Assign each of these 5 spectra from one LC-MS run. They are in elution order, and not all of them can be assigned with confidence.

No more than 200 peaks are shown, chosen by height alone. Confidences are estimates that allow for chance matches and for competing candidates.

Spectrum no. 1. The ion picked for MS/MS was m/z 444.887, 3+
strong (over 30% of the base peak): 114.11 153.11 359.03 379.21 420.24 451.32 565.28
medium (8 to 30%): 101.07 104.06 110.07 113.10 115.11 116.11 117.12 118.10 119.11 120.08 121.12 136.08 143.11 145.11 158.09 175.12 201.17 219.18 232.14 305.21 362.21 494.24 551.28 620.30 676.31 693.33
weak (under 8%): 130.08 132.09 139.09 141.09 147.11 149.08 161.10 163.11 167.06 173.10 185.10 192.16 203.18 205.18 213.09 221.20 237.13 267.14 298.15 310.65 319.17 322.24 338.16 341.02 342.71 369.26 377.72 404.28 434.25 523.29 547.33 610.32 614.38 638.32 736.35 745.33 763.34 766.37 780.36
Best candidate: (itraq8)-DMSQADFGR via the M+2 peak [secure]
Calculated monoisotopic mass: 1329.6290 Da | Matched intensity: 54% | Bonds covered: 8 of 8
Peak annotations: 114.11: reporter ion, 115.11: reporter ion, 116.11: reporter ion, 117.12: reporter ion, 119.11: reporter ion, 121.12: reporter ion, 158.09: y1-NH3, 175.12: y1, 232.14: y2, 305.21: intact tag, 379.21: y3, 420.24: b1, 494.24: y4, 523.29: a2, 551.28: b2, 565.28: y5, 610.32: a3, 620.30: b3-H2O, 638.32: b3, 676.31: y6-NH3, 693.33: y6, 763.34: y7-NH3, 766.37: b4, 780.36: y7

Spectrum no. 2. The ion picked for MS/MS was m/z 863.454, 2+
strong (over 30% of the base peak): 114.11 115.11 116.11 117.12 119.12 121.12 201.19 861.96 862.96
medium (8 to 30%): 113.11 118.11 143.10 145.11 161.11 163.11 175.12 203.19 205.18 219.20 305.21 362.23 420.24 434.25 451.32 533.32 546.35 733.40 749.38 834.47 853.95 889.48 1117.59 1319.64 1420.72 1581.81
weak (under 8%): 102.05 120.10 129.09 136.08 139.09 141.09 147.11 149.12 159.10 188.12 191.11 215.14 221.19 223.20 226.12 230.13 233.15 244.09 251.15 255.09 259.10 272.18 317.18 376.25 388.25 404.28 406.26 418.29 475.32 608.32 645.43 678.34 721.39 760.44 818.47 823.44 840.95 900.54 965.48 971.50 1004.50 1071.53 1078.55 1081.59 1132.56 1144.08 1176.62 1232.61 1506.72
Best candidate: (itraq8)-TSDLDELGVTSGAR via the M+1 peak [secure]
Calculated monoisotopic mass: 1723.8895 Da | Matched intensity: 46% | Bonds covered: 8 of 13
Peak annotations: 102.05: imm E, 113.11: reporter ion, 114.11: reporter ion, 115.11: reporter ion, 116.11: reporter ion, 117.12: reporter ion, 118.11: reporter ion, 119.12: reporter ion, 175.12: y1, 305.21: intact tag, 406.26: b1, 608.32: b3, 760.44: y8, 853.95: parent-H2O²⁺, 862.96: parent²⁺, 889.48: y9, 965.48: b6, 1004.50: y10, 1078.55: b7, 1117.59: y11, 1232.61: y12, 1319.64: y13

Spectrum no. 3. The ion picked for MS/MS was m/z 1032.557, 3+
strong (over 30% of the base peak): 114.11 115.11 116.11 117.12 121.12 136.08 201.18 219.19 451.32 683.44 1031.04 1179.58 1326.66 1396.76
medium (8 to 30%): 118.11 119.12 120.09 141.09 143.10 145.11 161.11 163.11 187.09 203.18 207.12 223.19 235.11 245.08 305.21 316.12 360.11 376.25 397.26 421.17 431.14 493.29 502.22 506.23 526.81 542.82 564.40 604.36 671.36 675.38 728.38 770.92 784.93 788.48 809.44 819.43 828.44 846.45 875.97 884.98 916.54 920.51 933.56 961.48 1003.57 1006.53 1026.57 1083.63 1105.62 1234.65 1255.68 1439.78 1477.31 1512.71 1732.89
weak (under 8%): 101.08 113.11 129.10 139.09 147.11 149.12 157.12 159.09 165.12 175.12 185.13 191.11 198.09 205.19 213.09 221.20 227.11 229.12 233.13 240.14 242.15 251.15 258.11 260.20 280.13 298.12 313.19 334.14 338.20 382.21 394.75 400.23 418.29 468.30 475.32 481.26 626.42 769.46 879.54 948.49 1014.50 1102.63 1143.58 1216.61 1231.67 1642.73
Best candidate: (itraq8)-AEK(itraq8)DSSDNLSLAGDGFDTVIK(itraq8) via the M+1 peak [secure]
Calculated monoisotopic mass: 3093.6598 Da | Matched intensity: 35% | Bonds covered: 13 of 20
Peak annotations: 113.11: reporter ion, 114.11: reporter ion, 115.11: reporter ion, 116.11: reporter ion, 117.12: reporter ion, 118.11: reporter ion, 119.12: reporter ion, 376.25: b1, 421.17: internal GFDT, 451.32: y1, 526.81: b4²⁺, 564.40: y2, 671.36: b7²⁺, 728.38: b8²⁺, 784.93: b9²⁺, 819.43: b10-H2O²⁺, 828.44: b10²⁺, 875.97: b11-H2O²⁺, 879.54: y5, 884.98: b11²⁺, 920.51: b12²⁺, 1006.53: b14²⁺, 1083.63: y7, 1216.61: b18²⁺, 1255.68: y9, 1439.78: y11

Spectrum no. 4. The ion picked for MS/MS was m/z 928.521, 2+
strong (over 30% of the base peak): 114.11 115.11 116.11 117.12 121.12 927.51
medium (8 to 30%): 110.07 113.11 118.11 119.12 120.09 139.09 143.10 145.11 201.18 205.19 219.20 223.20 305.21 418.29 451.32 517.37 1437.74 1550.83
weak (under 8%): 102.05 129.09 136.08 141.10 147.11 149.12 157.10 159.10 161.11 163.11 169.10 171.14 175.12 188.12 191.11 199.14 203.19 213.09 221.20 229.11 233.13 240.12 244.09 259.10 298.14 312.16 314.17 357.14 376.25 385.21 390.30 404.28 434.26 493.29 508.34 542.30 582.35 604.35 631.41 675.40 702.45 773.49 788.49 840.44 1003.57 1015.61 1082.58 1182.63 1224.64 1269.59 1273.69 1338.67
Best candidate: (itraq8)-IVNAALEEEMK(itraq8) via the M+1 peak [secure]
Calculated monoisotopic mass: 1854.0382 Da | Matched intensity: 42% | Bonds covered: 8 of 10
Peak annotations: 102.05: imm E, 113.11: reporter ion, 114.11: reporter ion, 115.11: reporter ion, 116.11: reporter ion, 117.12: reporter ion, 118.11: reporter ion, 119.12: reporter ion, 305.21: intact tag, 385.21: internal AALE, 390.30: a1, 418.29: b1, 451.32: y1, 517.37: b2, 582.35: y2, 631.41: b3, 702.45: b4, 773.49: b5, 840.44: y4, 1015.61: b7, 1082.58: y6, 1224.64: y8, 1273.69: b9, 1338.67: y9, 1437.74: y10

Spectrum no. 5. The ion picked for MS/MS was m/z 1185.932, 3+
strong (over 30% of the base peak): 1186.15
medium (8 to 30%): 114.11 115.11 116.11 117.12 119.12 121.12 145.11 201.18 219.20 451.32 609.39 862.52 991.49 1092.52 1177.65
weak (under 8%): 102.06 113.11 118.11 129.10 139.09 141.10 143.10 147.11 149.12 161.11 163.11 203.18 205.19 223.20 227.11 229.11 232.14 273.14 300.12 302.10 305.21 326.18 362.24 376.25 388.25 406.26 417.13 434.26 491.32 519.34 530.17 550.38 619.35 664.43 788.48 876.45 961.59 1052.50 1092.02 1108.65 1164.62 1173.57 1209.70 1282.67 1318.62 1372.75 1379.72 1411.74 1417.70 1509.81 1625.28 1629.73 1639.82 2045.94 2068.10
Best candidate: (itraq8)-EGQGWDNPEVGDEVEVHYTGTLLDGTK(itraq8) via the M+2 peak [favoured]; or (itraq8)-EGQGWDN(deam)PEVGDEVEVHYTGTLLDGTK(itraq8) via the M+1 peak [outside chance]
Peak annotations (top candidate): 113.11: reporter ion, 114.11: reporter ion, 115.11: reporter ion, 116.11: reporter ion, 117.12: reporter ion, 118.11: reporter ion, 119.12: reporter ion, 302.10: internal GDE, 305.21: intact tag, 406.26: a1, 434.26: b1, 451.32: y1, 609.39: y3, 619.35: b3, 1108.65: y8, 1209.70: y9, 1372.75: y10, 1509.81: y11

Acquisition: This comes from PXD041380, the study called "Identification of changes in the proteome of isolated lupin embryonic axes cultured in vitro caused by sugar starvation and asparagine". Species listed for the study: Lupinus albus and Lupinus mutabilis. Experimental condition: material: embryonic axes; time: 96 h in vitro culture; medium: Heller medium. Digestion was done with trypsin. Data acquired on Q Exactive.